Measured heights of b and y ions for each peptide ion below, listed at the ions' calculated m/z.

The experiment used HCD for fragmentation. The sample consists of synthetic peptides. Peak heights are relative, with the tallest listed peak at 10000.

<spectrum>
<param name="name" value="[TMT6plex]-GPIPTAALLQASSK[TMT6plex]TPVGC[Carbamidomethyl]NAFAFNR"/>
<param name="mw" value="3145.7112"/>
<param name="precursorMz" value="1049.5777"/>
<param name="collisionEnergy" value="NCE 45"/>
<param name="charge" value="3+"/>
<mass_to_charge>175.119 287.192 289.162 384.244 497.328 507.267 594.381 654.336 695.429 725.373 766.466 837.503 839.416 897.548 950.587 999.447 1056.468 1063.671 1155.536 1191.730 1252.589 1262.767 1353.637 1710.895 1797.927</mass_to_charge>
<intensity>3101 8398 600 3401 10000 1000 200 1000 2800 1200 3899 5498 800 400 2900 400 1899 900 300 600 3999 200 600 200 100</intensity>
<annotation>"y1" "b1" "y2" "b2" "b3" "y4" "b4" "y5" "b5" "y6" "b6" "b7" "y7" "b14++" "b8" "y8" "y9" "b9" "y10" "b10" "y11" "b11" "y12" "y13" "y14"</annotation>
</spectrum>

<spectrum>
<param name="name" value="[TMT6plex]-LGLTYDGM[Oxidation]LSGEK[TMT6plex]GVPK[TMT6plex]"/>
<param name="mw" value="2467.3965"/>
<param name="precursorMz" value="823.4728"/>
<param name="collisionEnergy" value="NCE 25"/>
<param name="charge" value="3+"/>
<mass_to_charge>343.254 376.276 400.276 473.328 493.842 513.360 586.874 614.407 629.418 630.390 686.932 777.471 788.960 846.474 892.498 920.500 928.005 949.011 949.519 978.529 998.545 1035.071 1063.582 1296.671 1482.735</mass_to_charge>
<intensity>2100 1000 600 6802 3301 1300 1000 900 1400 1500 500 600 10000 700 5498 2100 1300 600 900 2000 7500 500 2700 400 600</intensity>
<annotation>"b1" "y1" "b2" "y2" "y5++" "b3" "y7++" "b4" "y4" "y8++" "y9++" "b5" "y11++" "y12++" "b6" "b13++" "y13++" "b14++" "b7" "y14++" "b15++" "y15++" "y16++" "b10" "b12"</annotation>
</spectrum>

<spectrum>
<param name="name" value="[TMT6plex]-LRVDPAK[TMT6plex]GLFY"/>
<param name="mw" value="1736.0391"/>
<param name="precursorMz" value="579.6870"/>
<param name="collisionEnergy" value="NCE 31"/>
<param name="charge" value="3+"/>
<mass_to_charge>250.181 329.150 357.229 648.414 704.956 713.451 778.490 856.513 1024.603</mass_to_charge>
<intensity>100 200 10000 100 400 200 200 100 4399</intensity>
<annotation>"b2++" "y2" "b4++" "b8++" "b9++" "b4" "b10++" "y5" "y7"</annotation>
</spectrum>

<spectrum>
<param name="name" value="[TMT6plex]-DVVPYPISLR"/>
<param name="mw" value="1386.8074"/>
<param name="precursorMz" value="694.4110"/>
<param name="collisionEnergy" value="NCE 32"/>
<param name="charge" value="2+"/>
<mass_to_charge>175.119 288.203 345.197 375.235 444.266 543.334 585.372 640.387 748.435 803.450 845.488 944.556 1013.587 1043.625 1100.619 1213.703</mass_to_charge>
<intensity>2000 200 3000 200 4399 7700 600 500 200 5298 10000 3201 1300 3601 700 600</intensity>
<annotation>"y1" "y2" "b1" "y3" "b2" "b3" "y5" "b4" "y6" "b5" "y7" "y8" "b7" "y9" "b8" "b9"</annotation>
</spectrum>

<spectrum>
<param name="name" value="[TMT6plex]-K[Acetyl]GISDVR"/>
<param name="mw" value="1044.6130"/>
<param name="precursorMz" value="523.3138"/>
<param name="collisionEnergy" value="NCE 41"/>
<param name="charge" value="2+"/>
<mass_to_charge>175.119 274.187 329.210 389.214 400.276 457.297 476.246 570.381 589.330 646.352 657.413 772.440</mass_to_charge>
<intensity>4600 10000 300 200 1500 1500 200 900 100 900 500 3999</intensity>
<annotation>"y1" "y2" "b4++" "y3" "b1" "b2" "y4" "b3" "y5" "y6" "b4" "b5"</annotation>
</spectrum>

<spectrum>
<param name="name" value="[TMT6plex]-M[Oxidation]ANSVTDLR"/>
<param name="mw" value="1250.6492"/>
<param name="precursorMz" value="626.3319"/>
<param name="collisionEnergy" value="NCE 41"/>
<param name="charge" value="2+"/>
<mass_to_charge>175.119 288.203 377.206 403.230 562.286 603.346 649.318 690.378 804.421 875.458</mass_to_charge>
<intensity>2300 10000 200 200 100 100 200 100 200 700</intensity>
<annotation>"y1" "y2" "b1" "y3" "b3" "y5" "b4" "y6" "y7" "y8"</annotation>
</spectrum>

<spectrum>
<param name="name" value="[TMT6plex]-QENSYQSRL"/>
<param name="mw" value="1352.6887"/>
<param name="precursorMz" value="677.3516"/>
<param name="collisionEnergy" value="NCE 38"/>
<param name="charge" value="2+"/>
<mass_to_charge>132.102 288.203 358.229 375.235 487.271 503.294 601.314 611.804 666.357 688.346 753.389 851.410 867.432 979.468 996.474 1066.500</mass_to_charge>
<intensity>500 900 6401 1899 5601 1000 4299 7700 1400 10000 1899 6802 4199 4399 3999 1700</intensity>
<annotation>"y1" "y2" "b1" "y3" "b2" "y4" "b3" "b8++" "y5" "b4" "y6" "b5" "y7" "b6" "y8" "b7"</annotation>
</spectrum>

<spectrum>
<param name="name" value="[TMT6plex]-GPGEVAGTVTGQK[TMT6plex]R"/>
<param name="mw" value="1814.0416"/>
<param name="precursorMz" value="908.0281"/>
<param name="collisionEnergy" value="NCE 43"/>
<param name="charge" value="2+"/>
<mass_to_charge>175.119 287.192 384.244 441.266 532.377 570.308 623.377 660.435 669.377 717.457 740.414 764.936 797.435 818.505 820.972 898.483 917.573 997.552 1018.621 1075.642 1146.679 1245.748 1431.812 1528.865</mass_to_charge>
<intensity>5601 8799 800 2200 1200 10000 400 300 3101 1700 2000 800 1300 1100 400 1500 800 800 400 1400 1899 1500 300 500</intensity>
<annotation>"y1" "b1" "b2" "b3" "y2" "b4" "y10++" "y3" "b5" "y4" "b6" "y13++" "b7" "y5" "b13++" "b8" "y6" "b9" "y7" "y8" "y9" "y10" "y12" "y13"</annotation>
</spectrum>

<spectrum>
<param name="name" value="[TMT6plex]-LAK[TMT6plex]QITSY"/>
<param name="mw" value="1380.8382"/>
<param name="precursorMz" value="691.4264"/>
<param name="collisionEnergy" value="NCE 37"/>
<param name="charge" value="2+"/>
<mass_to_charge>182.081 269.113 343.254 370.161 414.291 450.308 506.850 557.373 600.889 771.549 899.608 968.561 1012.692 1039.599</mass_to_charge>
<intensity>500 600 2900 100 1899 10000 5698 5000 1801 400 600 700 200 1300</intensity>
<annotation>"y1" "y2" "b1" "y3" "b2" "b4++" "b5++" "b6++" "b7++" "b3" "b4" "y6" "b5" "y7"</annotation>
</spectrum>

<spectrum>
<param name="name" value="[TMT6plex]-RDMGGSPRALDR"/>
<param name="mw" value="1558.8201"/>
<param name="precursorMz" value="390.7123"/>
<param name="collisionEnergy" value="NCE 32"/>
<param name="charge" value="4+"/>
<mass_to_charge>175.119 193.639 202.119 251.153 290.146 310.170 316.673 345.184 362.861 364.214 373.694 386.540 407.730 417.210 424.234 436.241 462.577 464.752 474.267 530.272 587.785 746.382 833.414</mass_to_charge>
<intensity>7900 1200 300 4700 1400 200 200 400 2900 1400 1801 600 500 7202 1000 2700 7402 10000 8198 3799 900 200 200</intensity>
<annotation>"y1" "b1++" "y3++" "b2++" "y2" "y9+++" "b3++" "b4++" "b8+++" "y6++" "b5++" "b9+++" "y7++" "b6++" "b10+++" "y8++" "b11+++" "y9++" "y4" "y10++" "y11++" "b5" "b6"</annotation>
</spectrum>

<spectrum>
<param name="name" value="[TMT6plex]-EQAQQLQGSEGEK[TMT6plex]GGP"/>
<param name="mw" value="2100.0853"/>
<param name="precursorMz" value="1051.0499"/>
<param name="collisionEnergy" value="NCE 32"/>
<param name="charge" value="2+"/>
<mass_to_charge>359.213 487.271 558.308 587.371 686.367 716.414 773.435 814.426 902.478 927.510 936.497 965.008 989.510 993.518 1046.532 1055.568 1112.590 1174.590 1199.622 1287.674 1328.664 1415.733</mass_to_charge>
<intensity>9102 8398 7002 8999 9902 1400 8501 9902 2600 8701 10000 6001 2900 7402 8501 6299 2200 5400 1500 3601 1700 1300</intensity>
<annotation>"b1" "b2" "b3" "y4" "b4" "y5" "y6" "b5" "y7" "b6" "b13++" "b14++" "y8" "b15++" "y9" "b7" "b8" "y10" "b9" "y11" "b10" "y12"</annotation>
</spectrum>